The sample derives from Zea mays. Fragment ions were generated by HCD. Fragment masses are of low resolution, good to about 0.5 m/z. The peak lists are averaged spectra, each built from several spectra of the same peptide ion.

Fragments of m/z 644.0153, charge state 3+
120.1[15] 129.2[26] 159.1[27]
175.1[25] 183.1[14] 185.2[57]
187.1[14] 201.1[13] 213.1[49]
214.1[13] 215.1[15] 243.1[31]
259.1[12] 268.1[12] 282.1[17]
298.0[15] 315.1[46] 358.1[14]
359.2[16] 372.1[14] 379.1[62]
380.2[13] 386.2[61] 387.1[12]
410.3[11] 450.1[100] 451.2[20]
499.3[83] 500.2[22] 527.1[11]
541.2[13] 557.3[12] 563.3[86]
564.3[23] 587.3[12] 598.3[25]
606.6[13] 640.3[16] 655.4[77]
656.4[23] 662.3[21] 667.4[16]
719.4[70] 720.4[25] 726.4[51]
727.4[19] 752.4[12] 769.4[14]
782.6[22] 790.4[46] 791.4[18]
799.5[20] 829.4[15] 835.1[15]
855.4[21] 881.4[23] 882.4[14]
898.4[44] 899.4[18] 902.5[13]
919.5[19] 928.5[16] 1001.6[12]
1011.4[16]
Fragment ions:
* 450.1 = y_4
* 563.3 = y_5
* 499.3 = a_5
* 719.4 = y_7
* 379.1 = y_3
* 185.2 = a_2
* 213.1 = b_2
* 790.4 = y_8
* 898.4 = b_8
* 720.4 = y_7 iso1
* 175.1 = y_1
* 881.4 = b_8-NH3
* 564.3 = y_5 iso1
* 662.3 = y_6
* 451.2 = y_4 iso1
* 919.5 = y_9
* 899.4 = b_8 iso1
* 791.4 = y_8 iso1
* 282.1 = y_5++
* 640.3 = b_6
* 882.4 = b_8-NH3 iso1
* 769.4 = b_7
* 606.6 = b_11++
* 380.2 = y_3 iso1
* 752.4 = b_7-NH3
Peptide call: VLVNTLEELEAGVLAGM(+15.99)R
Confidence: 0.99
Elemental formula: C83H144N22O28S
Monoisotopic mass: 1929.0241 Da
Bond coverage: 12 of 17
Order not shown by the fragments: V1-L2, V3-L6, G16-M17